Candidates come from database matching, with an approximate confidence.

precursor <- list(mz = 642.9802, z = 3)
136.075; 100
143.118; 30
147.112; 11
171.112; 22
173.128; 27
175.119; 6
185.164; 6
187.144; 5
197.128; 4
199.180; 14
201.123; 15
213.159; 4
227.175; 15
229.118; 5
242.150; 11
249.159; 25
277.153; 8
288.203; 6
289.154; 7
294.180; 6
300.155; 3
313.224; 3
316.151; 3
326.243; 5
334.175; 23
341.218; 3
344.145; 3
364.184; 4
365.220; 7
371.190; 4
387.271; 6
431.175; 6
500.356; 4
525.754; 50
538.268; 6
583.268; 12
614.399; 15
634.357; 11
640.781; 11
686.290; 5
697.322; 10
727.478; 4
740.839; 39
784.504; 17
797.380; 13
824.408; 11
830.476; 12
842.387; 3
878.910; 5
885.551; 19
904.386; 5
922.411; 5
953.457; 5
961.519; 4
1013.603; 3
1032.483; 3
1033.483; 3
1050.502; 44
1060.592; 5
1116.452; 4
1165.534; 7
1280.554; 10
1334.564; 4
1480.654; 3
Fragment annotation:
y(1) 147.112
y(2) 294.180
y(3) 365.220
y(7) 824.408
y(8) 953.457
y(9) 1050.502
y(9)++ 525.754
y(10) 1165.534
y(10)++ 583.268
y(11) 1280.554
y(11)++ 640.781
y(12)++ 697.322
y(13)++ 740.839
y(14)++ 797.380
y(15)++ 878.910
b(2) 171.112
b(3) 334.175
y(2)-NH3 277.153
y(9)-H2O 1032.483
y(9)-NH3 1033.483
a(2) 143.118
internal LS-CO 173.128
internal LS 201.123
internal ID 229.118
internal SID 316.151
internal IDD 344.145
internal YLS 364.184
internal SIDD 431.175
internal PEGMRD 686.290
imm. Y 136.075
Peptide: GLYLSIDDPEGMRDAFK - firm, 99%
Elemental formula: C85H131N21O28S; Calculated monoisotopic mass: 1925.9193 Da; Precursor mass error: -0.3 ppm; Matched intensity: 66%; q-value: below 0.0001; Source protein: Malate dehydrogenase (BATR1942_12745, A0ABM5M063); Organism: Bacillus atrophaeus; Observed mass: 1925.919 Da
Likely also present: VAAVEAEGDAQTGINIVLR/3 at m/z 642.68, with y(1) 175.119, b(3) 242.150, y(2) 288.203, b(4) 341.218, y(3) 387.271, y(4) 500.356, y(5) 614.399, y(6) 727.478, y(7) 784.504, b(9) 842.387, y(8) 885.551, y(9) 1013.603

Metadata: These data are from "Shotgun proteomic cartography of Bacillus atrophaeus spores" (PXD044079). Sampled organism(s): Bacillus atrophaeus ATCC 9372. The sample: strain: ATCC 9372; material: spores; extract: SDS-PAGE single band, trypsin digest. The protease here was trypsin. The data come from Q Exactive HF.